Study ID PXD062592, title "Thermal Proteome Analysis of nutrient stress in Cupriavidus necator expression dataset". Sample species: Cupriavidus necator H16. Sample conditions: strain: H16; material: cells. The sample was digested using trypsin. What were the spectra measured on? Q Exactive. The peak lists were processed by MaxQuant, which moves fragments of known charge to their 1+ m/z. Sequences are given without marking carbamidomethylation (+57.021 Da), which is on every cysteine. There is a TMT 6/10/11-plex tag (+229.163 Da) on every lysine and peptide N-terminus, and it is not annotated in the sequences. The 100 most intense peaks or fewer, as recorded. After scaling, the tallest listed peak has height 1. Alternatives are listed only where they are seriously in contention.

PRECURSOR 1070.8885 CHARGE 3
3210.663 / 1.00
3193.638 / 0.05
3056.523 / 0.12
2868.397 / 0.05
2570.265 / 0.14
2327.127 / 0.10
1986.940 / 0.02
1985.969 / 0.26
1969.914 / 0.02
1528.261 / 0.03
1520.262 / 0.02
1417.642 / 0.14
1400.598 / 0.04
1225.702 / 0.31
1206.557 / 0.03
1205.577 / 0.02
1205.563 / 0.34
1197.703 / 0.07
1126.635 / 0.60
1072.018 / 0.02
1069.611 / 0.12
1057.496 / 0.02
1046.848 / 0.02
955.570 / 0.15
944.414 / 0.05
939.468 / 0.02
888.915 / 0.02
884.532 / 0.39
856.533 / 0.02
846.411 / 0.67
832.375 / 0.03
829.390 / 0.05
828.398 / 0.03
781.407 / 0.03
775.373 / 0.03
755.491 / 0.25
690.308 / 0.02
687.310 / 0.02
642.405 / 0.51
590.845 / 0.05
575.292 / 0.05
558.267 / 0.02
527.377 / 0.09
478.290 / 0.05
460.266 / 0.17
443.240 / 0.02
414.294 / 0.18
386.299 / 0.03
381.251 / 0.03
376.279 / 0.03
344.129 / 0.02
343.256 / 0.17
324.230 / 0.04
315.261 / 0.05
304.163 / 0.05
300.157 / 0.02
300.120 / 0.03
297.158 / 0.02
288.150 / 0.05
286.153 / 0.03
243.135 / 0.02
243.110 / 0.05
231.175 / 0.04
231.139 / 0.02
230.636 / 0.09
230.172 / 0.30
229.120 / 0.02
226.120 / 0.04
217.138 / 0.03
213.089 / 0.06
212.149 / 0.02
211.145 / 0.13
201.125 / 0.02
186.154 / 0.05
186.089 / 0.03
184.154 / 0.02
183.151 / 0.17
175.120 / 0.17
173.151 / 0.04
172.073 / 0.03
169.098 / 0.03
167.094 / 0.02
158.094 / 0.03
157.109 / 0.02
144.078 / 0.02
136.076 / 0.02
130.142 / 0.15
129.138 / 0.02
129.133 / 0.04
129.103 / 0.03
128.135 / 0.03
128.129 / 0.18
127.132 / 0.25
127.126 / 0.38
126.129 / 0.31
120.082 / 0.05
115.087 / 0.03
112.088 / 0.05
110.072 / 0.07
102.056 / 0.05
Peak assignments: 175.120 is y1 +R | 304.163 is y2 +E | 460.266 is y3 +R | 230.636 is y3 2+ | 575.292 is y4 +D | 288.150 is y4 2+ | 775.373 is y6 +AE | 846.411 is y7 +A | 1205.563 is y10 +MID | 1417.642 is y12 +PD | 1985.969 is y18 | 2327.127 is y22 | 2868.397 is y27 | 343.256 is b1 +L | 414.294 is b2 +A | 527.377 is b3 +L | 642.405 is b4 +D | 755.491 is b5 +L | 884.532 is b6 +E | 955.570 is b7 +A | 1126.635 is b9 +NG | 1225.702 is b10 +V | 157.109 is y1-H2O | 158.094 is y1-NH3 | 286.153 is y2-H2O | 443.240 is y3-NH3 | 558.267 is y4-NH3 | 687.310 is y5-NH3 | 828.398 is y7-H2O | 829.390 is y7-NH3 | 944.414 is y8-NH3 | 1057.496 is y9-NH3 | 315.261 is a1 | 386.299 is a2 | 856.533 is a6 | 1197.703 is a10 | 3210.663 is prec | 144.078 is int. NG-CO | 172.073 is int. NG | 183.151 is int. PI-CO | 186.089 is int. AN | 201.125 is int. LD-CO | 211.145 is int. PI | 213.089 is int. PD | 229.120 is int. LD | 243.110 is int. ANG | 243.135 is int. LE | 300.120 is int. SPD | 300.157 is int. ALD | 324.230 is int. PII | 344.129 is int. PDM | 381.251 is int. PIIG | 102.056 is imm E | 112.088 is imm R-NH3 | 230.172 is intact tag | 126.129 is reporter ion | 127.126 is reporter ion | 127.132 is reporter ion | 128.129 is reporter ion | 128.135 is reporter ion | 129.133 is reporter ion | 129.138 is reporter ion | 130.142 is reporter ion | 184.154 is int. PI-CO isotope | 212.149 is int. PI isotope | 231.139 is y3 2+ isotope | 231.175 is intact tag isotope | 1206.557 is y10 isotope
Leading candidate: LALDLEANGVPIIGTSPDMIDAAEDRER
P(correct): 0.99
Error: -0.1 ppm; Bond coverage: 17 of 27; Taxon: Cupriavidus necator; Measured neutral mass: 3209.644 Da; Stretches of unproven order: N8-G9, P11-S16, P17-D18, M19-D21, A23-E24